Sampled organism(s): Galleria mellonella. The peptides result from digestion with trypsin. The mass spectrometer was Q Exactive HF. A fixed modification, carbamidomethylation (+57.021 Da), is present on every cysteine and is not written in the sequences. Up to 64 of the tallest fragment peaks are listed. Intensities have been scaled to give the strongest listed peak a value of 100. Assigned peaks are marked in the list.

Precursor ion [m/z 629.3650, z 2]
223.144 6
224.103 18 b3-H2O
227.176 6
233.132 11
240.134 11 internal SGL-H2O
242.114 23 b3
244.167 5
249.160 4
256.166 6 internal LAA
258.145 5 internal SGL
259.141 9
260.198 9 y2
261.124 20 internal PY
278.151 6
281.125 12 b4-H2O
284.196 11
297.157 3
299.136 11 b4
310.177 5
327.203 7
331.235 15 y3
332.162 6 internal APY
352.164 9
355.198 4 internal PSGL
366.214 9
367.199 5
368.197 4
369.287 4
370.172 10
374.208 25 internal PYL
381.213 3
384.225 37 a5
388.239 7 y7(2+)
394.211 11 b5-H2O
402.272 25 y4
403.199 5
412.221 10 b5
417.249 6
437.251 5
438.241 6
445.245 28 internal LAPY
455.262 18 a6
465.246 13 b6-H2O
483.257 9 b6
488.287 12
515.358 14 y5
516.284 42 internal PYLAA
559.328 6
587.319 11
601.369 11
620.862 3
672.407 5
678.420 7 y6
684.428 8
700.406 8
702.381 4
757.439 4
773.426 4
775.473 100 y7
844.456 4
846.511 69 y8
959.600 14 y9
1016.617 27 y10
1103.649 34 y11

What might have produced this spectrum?
* GPSGLAPYLAALK, probability 0.99

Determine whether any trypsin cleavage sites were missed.
No site was missed.

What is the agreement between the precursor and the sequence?
Expected m/z 629.3637; deviation +2.0 ppm.

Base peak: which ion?
m/z 775.473 is due to y7, that is, the last 7 residues (PYLAALK), charge 1+.

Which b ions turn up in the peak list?
b3, b4, b5 and b6.